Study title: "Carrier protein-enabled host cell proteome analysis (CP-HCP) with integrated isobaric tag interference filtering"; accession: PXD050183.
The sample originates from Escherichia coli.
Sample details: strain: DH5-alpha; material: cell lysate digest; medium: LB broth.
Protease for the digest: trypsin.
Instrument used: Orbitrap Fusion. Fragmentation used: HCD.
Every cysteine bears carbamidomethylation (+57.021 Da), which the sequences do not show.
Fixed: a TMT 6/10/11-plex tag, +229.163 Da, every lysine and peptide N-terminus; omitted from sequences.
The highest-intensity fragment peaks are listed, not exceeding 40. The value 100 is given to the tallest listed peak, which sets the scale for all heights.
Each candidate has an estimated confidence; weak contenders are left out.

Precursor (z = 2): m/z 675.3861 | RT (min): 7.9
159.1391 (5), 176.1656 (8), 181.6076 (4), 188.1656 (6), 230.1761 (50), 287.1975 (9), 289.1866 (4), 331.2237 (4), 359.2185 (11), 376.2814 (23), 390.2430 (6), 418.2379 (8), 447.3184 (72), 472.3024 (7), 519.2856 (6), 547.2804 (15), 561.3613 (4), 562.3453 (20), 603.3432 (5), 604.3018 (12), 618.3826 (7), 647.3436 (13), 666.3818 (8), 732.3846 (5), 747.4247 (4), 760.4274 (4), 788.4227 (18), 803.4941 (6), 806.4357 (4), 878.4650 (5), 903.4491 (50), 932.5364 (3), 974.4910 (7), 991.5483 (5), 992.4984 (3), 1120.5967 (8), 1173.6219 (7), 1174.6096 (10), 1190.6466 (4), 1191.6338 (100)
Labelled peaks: {"331.2237": "a1", "359.2185": "b1", "376.2814": "y1", "447.3184": "y2", "472.3024": "b2", "561.3613": "y3", "603.3432": "b3", "618.3826": "y4", "666.3818": "p-H2O++", "732.3846": "b4", "747.4247": "y5", "878.4650": "y6", "903.4491": "b6", "974.4910": "b7", "991.5483": "y7"}
Match: ELMEGNAK [99%]
Mods: only the fixed ones
Formula: C52[13C]8H102N12[15N]2O18S
Monoisotopic mass: 1348.7426 Da
Intensity explained: 39%
Source protein: Ribonucleoside-diphosphate reductase 1 subunit beta (nrdB, P69925)
Location: 223-230
Protein's organism: Escherichia coli
Measured neutral mass: 1348.758 Da